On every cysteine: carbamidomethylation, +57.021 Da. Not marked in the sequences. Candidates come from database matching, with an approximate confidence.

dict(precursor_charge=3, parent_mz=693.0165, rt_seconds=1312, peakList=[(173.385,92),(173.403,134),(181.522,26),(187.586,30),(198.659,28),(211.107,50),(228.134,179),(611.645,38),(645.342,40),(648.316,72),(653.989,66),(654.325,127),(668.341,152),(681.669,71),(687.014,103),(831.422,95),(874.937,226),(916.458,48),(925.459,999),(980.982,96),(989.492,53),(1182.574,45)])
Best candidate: unassigned
Precursor neutral mass: 2076.028 Da

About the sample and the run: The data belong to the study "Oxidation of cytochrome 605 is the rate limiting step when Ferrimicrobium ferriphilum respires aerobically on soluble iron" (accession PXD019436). Organism(s): Ferrimicrobium acidiphilum DSM 19497. Experimental condition: run type: fraction series; strain: DSM 19497; material: cells; fraction: basic reverse phase fraction 07. Protein cleavage by trypsin. Acquisition details: instrument Orbitrap Fusion, fragmentation HCD.